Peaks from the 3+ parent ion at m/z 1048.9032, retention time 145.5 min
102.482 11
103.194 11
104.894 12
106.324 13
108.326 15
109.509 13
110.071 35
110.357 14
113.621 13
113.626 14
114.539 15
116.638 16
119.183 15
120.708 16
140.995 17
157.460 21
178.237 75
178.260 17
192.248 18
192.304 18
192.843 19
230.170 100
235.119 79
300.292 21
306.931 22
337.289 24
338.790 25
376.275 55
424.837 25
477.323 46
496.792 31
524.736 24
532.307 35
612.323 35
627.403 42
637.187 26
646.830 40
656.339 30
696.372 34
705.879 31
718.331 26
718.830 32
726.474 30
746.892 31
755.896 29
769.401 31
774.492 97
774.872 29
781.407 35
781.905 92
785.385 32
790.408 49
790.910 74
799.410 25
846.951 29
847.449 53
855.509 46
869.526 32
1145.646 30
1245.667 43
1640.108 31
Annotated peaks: 110.071 = imm H | 230.170 = intact tag | 376.275 = y1 | 477.323 = y2 | 496.792 = b7 2+ | 532.307 = b8 2+ | 612.323 = b9 2+ | 627.403 = b4 | 646.830 = b10-H2O 2+ | 696.372 = b11-H2O 2+ | 726.474 = b5 | 746.892 = b12-H2O 2+ | 755.896 = b12 2+ | 774.492 = y5 | 790.408 = b13-H2O 2+ | 790.910 = b13-H2O 2+ iso1 | 799.410 = b13 2+ | 846.951 = b14-H2O 2+ | 847.449 = b14-NH3 2+ | 855.509 = b6
Best hit: (+229.16)-GLQVVEHAC(+57.02)SVTSLLLGETM(+15.99)PSITK(+229.16), 0.90
Chemical formula: C131[13C]8H236N32[15N]2O43S2; Monoisotopic mass: 3143.6976 Da; Error: -3.1 ppm; Matched intensity: 46%; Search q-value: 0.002; Protein's organism: Felis catus

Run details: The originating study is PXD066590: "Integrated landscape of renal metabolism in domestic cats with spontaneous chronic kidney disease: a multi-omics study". Source organism: Felis catus. Sample details: material: kidney medulla. Peptides were produced with trypsin as the protease. Instrument of acquisition: Orbitrap Fusion Lumos.